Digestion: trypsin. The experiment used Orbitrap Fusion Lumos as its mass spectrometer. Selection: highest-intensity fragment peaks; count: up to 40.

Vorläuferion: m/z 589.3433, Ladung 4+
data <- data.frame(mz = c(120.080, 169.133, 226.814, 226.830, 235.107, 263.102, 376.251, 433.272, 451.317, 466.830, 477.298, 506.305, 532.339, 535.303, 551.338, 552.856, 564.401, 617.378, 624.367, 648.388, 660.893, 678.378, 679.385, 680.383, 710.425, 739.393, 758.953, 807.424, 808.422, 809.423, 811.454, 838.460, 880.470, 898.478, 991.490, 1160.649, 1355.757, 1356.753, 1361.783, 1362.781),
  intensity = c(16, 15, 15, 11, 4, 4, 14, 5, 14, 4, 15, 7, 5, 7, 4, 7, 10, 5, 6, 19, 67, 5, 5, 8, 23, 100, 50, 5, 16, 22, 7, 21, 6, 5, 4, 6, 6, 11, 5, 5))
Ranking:
1. [+304.2071]-ATFDVPVSEGDRLVLK[+304.2071] - 99%
PTMs: a TMTpro tag on the N-terminus and a TMTpro tag on K16
Formula: C94[13C]14H178N22[15N]4O31
Monoisotopic mass: 2353.3502 Da
Precursor error: -2.6 ppm
Bonds covered: 12 of 15
Organism: Bdellovibrio bacteriovorus
Precursor neutral mass: 2353.344 Da
Termini: one end was not made by the enzyme
Residues whose order the peaks leave open: G10-D11, R12-V14
Ion assignments: Imm-F at 120.080, int. FD-28 at 235.107, int. FD at 263.102, b1 at 376.251, y1 at 451.317, y5^2+ at 466.830, b2 at 477.298, y11^3+ at 506.305, y7^2+ at 552.856, y2 at 564.401, y8^2+ at 617.378, b3 at 624.367, y9^2+ at 660.893, y10^2+ at 710.425, b4 at 739.393, y11^2+ at 758.953, b5 at 838.460